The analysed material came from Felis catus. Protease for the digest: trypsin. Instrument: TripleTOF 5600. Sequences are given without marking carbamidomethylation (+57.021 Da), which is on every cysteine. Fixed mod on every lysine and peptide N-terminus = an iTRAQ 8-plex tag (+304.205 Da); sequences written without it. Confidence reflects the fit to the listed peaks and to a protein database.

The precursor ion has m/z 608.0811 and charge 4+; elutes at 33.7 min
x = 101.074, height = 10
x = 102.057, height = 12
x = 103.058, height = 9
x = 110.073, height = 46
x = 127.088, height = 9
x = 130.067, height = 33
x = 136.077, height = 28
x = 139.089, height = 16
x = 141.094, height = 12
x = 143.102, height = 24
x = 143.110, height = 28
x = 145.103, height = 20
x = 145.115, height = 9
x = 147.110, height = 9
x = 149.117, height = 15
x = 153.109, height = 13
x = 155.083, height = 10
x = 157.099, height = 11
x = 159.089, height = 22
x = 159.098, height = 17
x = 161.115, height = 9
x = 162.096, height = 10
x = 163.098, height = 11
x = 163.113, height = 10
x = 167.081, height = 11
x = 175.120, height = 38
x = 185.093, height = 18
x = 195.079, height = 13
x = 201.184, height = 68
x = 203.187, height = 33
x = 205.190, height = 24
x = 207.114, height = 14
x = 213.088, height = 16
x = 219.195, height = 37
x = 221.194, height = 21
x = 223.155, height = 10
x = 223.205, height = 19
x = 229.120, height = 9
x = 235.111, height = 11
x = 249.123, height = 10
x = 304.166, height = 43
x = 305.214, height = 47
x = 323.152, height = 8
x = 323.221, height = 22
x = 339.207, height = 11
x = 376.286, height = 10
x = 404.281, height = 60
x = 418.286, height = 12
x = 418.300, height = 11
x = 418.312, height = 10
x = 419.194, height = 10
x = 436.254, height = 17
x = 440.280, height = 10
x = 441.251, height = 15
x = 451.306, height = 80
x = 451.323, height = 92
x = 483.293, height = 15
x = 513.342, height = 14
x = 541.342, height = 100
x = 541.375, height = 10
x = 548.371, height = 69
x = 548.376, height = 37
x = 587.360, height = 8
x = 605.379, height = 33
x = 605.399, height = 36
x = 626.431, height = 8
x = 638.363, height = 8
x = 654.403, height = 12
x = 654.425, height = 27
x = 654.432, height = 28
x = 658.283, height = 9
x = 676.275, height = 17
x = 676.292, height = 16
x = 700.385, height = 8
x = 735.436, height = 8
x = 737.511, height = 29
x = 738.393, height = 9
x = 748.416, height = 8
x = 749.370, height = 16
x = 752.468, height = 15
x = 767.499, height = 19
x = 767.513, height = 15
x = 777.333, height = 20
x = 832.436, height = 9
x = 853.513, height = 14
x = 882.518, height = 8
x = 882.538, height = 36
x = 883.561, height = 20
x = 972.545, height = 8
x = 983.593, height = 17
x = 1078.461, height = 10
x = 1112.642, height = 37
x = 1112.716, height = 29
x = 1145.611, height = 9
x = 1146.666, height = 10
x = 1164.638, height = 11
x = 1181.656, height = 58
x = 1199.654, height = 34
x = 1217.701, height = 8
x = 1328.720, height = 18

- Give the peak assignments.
  541.342 b2
451.323 y1
548.371 y2
404.281 b1
1181.656 b8-18
305.214 cleaved tag
110.073 H immonium
1112.642 b7
605.399 y3
882.538 b5
1199.654 b8
654.425 b3
1328.720 b9-18
983.593 b6
752.468 y4
483.293 b6-18^2+
767.513 b4
513.342 a2
853.513 y5
102.057 E immonium
376.286 a1
738.393 b10^2+
626.431 a3
735.436 y4-17

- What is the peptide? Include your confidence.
  VHILDTESFETTFGPK - high, 99%

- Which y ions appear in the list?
  y1, y2, y3, y4 and y5.

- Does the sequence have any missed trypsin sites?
  None.